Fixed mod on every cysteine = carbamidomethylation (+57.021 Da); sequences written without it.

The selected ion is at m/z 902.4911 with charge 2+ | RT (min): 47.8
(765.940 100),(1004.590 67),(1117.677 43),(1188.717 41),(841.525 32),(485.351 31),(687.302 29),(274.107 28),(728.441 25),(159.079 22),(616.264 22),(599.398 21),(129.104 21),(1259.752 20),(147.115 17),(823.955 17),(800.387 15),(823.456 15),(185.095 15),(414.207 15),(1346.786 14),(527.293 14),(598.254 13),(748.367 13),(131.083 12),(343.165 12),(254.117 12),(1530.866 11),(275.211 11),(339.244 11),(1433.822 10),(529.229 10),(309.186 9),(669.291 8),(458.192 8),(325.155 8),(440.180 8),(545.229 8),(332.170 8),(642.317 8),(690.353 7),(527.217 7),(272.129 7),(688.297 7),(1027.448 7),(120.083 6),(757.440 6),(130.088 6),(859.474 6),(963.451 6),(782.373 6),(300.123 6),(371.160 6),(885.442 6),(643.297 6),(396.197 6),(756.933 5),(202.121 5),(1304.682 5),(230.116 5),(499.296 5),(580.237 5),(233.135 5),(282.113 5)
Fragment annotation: 129.104: y1-H2O | 130.088: y1-NH3 | 131.083: a2 | 147.115: y1 | 159.079: b2 | 185.095: int(PS) | 230.116: int(SAA) | 254.117: int(PSS-H2O) | 272.129: int(PSS) | 274.107: b3 | 275.211: y2 | 282.113: int(DPS-H2O) | 300.123: int(DPS) | 339.244: int(PLK) | 343.165: a4 | 371.160: b4 | 414.207: int(PSSAA) | 440.180: b5-H2O | 458.192: b5 | 485.351: y4 | 527.217: b6-H2O | 527.293: int(PSSAAL) | 545.229: b6 | 598.254: b7-H2O | 599.398: y5 | 616.264: b7 | 669.291: b8-H2O | 687.302: b8 | 728.441: y6 | 756.933: y14-H2O²⁺ | 757.440: y14-H2O²⁺ isotope | 765.940: y14²⁺ | 782.373: b9-H2O | 800.387: b9 | 823.456: y15²⁺ | 823.955: y15²⁺ isotope | 841.525: y7 | 963.451: b10 | 1004.590: y8 | 1117.677: y9 | 1188.717: y10 | 1259.752: y11 | 1346.786: y12 | 1433.822: y13 | 1530.866: y14
Putative IDs:
  SADPSSAALYIENPLKK, 99%
PTMs: none | Molecular formula: C80H130N20O27 | Calculated mass: 1802.9414 Da | Precursor mass error: +14.5 ppm | Cleavages seen: 14 of 16 | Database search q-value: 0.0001 | Organism: Carnobacterium divergens | Neutral mass: 1802.968 Da | Order not fixed by the main ion series: S1-A2, P14-L15

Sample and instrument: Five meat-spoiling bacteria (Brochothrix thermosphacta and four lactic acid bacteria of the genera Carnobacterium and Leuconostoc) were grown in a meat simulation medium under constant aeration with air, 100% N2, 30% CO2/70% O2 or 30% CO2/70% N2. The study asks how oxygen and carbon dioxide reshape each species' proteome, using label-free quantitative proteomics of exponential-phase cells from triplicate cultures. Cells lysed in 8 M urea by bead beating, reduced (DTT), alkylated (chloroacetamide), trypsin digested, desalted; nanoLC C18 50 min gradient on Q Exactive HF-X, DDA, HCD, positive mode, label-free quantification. Sample details: material: bacterial cells; medium: meat simulation medium; time: exponential growth phase. Digestion of the proteins employed trypsin. Tandem mass spectra were obtained on Q Exactive HF-X by means of HCD fragmentation.